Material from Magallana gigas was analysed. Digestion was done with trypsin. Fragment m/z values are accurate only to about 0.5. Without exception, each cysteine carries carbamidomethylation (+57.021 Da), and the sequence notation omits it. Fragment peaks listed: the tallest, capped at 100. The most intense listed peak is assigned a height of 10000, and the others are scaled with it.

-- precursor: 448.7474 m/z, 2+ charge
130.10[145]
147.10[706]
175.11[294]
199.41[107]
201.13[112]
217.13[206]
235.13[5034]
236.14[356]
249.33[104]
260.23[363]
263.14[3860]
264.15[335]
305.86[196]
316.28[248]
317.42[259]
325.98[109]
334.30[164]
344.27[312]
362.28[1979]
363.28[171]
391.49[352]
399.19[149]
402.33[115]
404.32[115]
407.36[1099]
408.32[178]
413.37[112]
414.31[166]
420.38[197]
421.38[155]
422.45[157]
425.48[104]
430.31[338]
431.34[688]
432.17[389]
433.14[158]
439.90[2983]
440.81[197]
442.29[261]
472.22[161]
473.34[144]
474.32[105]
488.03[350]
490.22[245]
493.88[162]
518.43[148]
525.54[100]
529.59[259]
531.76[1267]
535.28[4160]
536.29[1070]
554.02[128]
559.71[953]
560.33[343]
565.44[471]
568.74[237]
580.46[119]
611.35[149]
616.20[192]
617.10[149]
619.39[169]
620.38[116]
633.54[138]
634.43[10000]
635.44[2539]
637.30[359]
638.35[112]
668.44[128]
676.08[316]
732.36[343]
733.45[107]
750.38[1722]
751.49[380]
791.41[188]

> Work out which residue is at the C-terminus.
Lysine, K.

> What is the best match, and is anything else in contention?
DFVQFIK
Confidence: 99%

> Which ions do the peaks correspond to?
[(147.10, "y1"), (235.13, "a2"), (260.23, "y2"), (263.14, "b2"), (344.27, "b3-H2O"), (362.28, "b3"), (363.28, "b3 13C"), (407.36, "y3"), (408.32, "y3 13C"), (439.90, "precursor-H2O++"), (490.22, "b4"), (535.28, "y4"), (536.29, "y4 13C"), (634.43, "y5"), (635.44, "y5 13C"), (637.30, "b5"), (638.35, "b5 13C"), (732.36, "b6-H2O"), (750.38, "b6"), (751.49, "b6 13C")]

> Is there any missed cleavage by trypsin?
No.

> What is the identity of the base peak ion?
The ion at m/z 634.43 is y5, corresponding to the last 5 residues (VQFIK), charge 1+.